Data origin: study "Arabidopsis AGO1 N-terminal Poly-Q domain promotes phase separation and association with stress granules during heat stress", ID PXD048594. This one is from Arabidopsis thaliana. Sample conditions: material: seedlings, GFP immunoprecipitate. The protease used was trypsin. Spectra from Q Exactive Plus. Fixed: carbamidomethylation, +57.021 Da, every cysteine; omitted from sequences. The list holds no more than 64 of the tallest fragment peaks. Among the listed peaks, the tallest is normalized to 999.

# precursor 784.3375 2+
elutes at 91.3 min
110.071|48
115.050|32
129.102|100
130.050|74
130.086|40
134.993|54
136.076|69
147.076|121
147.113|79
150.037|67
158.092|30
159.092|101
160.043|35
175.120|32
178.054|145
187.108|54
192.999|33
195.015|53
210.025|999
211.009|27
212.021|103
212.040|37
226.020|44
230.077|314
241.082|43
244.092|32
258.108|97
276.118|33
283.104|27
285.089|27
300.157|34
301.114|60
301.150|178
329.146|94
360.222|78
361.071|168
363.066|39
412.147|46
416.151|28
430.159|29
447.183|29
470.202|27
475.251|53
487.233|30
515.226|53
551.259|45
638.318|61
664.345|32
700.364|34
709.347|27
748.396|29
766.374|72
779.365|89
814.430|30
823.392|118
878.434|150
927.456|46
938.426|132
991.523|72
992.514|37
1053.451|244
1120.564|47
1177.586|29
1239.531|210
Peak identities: 115.050 b2 | 129.102 y1-H2O | 130.086 y1-NH3 | 136.076 immonium Y | 147.113 y1 | 159.092 immonium W | 230.077 b3 | 301.114 DGGA internal | 301.150 a4 | 329.146 b4 | 360.222 y3 | 475.251 y4 | 487.233 a5 | 515.226 b5 | 638.318 y5 | 709.347 y6 | 766.374 y7 | 823.392 y8 | 938.426 y9 | 1053.451 y10 | 1239.531 y11
Sequence: GGDVWDDGGAYDNVK
Posterior probability: 99%
Alternative assignments: n/a
PTMs: none | Observed mass: 1566.660 Da | Residues whose order the peaks leave open: N13-V14